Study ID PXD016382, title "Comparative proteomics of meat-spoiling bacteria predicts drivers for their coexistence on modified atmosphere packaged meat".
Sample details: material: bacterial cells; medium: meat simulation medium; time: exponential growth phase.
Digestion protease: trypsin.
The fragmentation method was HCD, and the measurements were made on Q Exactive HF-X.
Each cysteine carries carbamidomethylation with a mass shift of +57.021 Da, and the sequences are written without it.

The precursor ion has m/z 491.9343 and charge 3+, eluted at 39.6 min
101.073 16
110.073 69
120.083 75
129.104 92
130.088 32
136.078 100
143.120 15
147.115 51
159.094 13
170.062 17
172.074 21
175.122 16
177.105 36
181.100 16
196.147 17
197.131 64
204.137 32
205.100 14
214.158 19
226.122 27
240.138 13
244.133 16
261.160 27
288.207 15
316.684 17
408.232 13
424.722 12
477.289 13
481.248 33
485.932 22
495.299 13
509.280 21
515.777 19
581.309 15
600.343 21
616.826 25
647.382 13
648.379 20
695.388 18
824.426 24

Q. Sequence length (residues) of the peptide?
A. 13 residues long.

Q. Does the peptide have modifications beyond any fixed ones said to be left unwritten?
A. No.

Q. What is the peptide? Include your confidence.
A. QLASLHESVTFNK
Est. probability: 99%

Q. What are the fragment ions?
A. {"a_1": 101.07, "imm(H)": 110.07, "imm(F)": 120.08, "y_1-H2O": 129.10, "y_1-NH3": 130.09, "y_1": 147.12, "a_2": 214.16, "y_2-NH3": 244.13, "y_2": 261.16, "b_6-H2O^2": 316.68, "y_3": 408.23, "b_8-H2O^2": 424.72, "y_8^2": 481.25, "p-H2O^3": 485.93, "b_5-H2O": 495.30, "y_4": 509.28, "y_10^2": 581.31, "y_11^2": 616.83, "y_6": 695.39, "y_7": 824.43}

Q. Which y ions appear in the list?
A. y1, y2, y3, y4, y6, y7, y8, y10 and y11.

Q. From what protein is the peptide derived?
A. UPF0358 protein BTBSAS_30079 (ylaN, A0A1D2LHW6, Brochothrix thermosphacta), residues 80 to 92.

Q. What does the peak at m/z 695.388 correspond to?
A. The signal at m/z 695.388 is annotated y_6: the last 6 residues (SVTFNK), charge 1+.